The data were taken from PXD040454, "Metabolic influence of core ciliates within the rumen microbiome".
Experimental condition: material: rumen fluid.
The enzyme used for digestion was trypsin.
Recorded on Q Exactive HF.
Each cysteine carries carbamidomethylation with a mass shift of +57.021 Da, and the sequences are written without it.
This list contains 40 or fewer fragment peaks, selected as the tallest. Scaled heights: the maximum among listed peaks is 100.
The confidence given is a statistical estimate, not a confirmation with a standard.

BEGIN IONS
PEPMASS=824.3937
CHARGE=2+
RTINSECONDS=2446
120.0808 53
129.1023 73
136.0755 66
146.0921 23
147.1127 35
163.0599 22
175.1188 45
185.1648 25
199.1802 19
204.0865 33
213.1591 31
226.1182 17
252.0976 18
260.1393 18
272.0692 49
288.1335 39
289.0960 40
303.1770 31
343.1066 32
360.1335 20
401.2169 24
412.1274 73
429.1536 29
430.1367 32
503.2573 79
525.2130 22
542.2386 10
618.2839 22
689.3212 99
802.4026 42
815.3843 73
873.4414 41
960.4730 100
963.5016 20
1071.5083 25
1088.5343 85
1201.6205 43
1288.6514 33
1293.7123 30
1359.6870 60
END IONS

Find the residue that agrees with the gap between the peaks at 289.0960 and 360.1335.
A residue mass of 71.0371, that of alanine (A), matches the observed gap of 71.0375.

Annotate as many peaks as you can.
- 960.4730: y9
- 689.3212: y6
- 1088.5343: y10
- 503.2573: y4
- 815.3843: precursor-H2O^2+
- 1359.6870: y13
- 272.0692: b2-NH3
- 175.1188: y1
- 1201.6205: y11
- 802.4026: y7
- 873.4414: y8
- 289.0960: b2
- 1288.6514: y12
- 430.1367: b4-NH3
- 343.1066: b3-NH3
- 303.1770: y2
- 429.1536: b4-H2O
- 1071.5083: y10-NH3
- 618.2839: y5
- 360.1335: b3
- 542.2386: b5-H2O

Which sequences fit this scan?
QCASLQSAIADAEQR (secure)

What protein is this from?
IF rod domain-containing protein (LOC108633262, A0A452FDX9), residues 401 to 415 (shared; other genes: 1).

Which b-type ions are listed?
b2 and b3.

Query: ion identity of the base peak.
For m/z 960.4730, the assignment is y9: the last 9 residues (SAIADAEQR), charge 1+.

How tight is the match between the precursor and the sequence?
By calculation the m/z is 824.3914, which means an error of +2.8 ppm.